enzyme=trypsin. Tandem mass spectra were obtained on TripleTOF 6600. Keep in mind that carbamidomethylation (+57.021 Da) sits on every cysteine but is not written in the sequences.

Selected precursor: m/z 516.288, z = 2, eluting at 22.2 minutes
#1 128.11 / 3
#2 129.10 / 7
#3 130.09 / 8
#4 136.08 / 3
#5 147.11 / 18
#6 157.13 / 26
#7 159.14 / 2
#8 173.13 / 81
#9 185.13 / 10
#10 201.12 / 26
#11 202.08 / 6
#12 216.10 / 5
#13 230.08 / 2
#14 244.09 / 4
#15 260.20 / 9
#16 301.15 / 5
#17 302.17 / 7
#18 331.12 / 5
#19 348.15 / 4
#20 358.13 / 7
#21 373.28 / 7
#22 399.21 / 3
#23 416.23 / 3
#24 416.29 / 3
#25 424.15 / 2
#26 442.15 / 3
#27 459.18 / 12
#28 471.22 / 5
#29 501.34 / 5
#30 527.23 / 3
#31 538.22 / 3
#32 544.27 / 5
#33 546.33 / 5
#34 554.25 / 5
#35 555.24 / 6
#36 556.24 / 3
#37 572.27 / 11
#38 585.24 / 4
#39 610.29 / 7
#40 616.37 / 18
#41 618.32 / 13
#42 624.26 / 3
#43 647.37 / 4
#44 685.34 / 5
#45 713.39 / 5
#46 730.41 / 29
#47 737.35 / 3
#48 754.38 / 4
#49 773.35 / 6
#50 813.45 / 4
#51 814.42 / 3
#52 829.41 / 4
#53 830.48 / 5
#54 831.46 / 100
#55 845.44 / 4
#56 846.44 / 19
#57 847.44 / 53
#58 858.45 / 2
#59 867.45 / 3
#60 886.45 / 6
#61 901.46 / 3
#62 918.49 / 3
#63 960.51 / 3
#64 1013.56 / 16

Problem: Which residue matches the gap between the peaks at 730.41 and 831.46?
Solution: The separation is 101.05, consistent with threonine (T) at residue mass 101.05.

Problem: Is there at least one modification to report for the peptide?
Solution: None.

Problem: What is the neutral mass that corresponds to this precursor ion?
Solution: Using (m/z − 1.00728) × 2, the mass is 1030.561 Da.

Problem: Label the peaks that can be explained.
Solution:
ion	m/z
y1-H2O	129.10
y1-NH3	130.09
y1	147.11
a2	173.13
b2	201.12
ND-CO internal	202.08
TN internal	216.10
ND internal	230.08
DQ internal	244.09
y2	260.20
b3	302.17
TND internal	331.12
NDQ internal	358.13
y3	373.28
y7++	416.23
TNDQ internal	459.18
NDQI internal	471.22
y4	501.34
y5	616.37
y6-NH3	713.39
y6	730.41
b7-H2O	754.38
y7-H2O	813.45
y7-NH3	814.42
y7	831.46
b8-H2O	867.45

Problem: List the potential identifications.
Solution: SLTNDQIIK
Assignment confidence: 99%
Other candidates: n/a

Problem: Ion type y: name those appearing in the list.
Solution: y1, y2, y3, y4, y5, y6 and y7.